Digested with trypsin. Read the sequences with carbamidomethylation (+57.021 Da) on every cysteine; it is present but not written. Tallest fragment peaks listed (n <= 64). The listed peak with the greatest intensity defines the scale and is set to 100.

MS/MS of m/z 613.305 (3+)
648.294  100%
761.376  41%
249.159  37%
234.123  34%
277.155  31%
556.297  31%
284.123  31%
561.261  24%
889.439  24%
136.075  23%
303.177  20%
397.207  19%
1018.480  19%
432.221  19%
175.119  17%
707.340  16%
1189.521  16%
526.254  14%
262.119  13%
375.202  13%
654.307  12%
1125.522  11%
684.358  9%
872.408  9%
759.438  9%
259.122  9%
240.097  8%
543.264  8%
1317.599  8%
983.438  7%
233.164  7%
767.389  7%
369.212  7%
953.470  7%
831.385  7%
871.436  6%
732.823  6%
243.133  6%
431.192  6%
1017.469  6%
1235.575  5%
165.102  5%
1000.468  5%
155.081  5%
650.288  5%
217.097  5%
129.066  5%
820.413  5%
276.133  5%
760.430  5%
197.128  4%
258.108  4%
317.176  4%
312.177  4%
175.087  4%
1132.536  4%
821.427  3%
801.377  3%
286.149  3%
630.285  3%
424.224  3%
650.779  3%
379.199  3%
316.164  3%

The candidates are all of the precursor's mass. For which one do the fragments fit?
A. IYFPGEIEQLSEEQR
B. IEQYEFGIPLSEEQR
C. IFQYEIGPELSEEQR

A (IYFPGEIEQLSEEQR).

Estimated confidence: confident, 99%
Fragment matches: 648.294 y5, 761.376 y6, 249.159 a2, 277.155 b2, 284.123 int PGE, 561.261 y4, 889.439 y7, 136.075 imm(Y), 303.177 y2, 397.207 int PGEI, 1018.480 y8, 432.221 y3, 175.119 y1, 707.340 b6, 526.254 int PGEIE, 654.307 int PGEIEQ, 872.408 y7-NH3, 240.097 int EQ-H2O, 871.436 y7-H2O, 243.133 int EI, 431.192 int FPGE, 1000.468 y8-H2O, 155.081 int PG, 258.108 int EQ, 286.149 y2-NH3, 630.285 y5-H2O, 424.224 b3
Probable second peptide in the scan: NFLFQGDWM(ox)QPFHR, 3+, precursor 613.62. Ions: 262.119 b2, 312.177 y2, 375.202 b3, 556.297 y4, 684.358 y5, 1017.469 y7, 1189.521 y9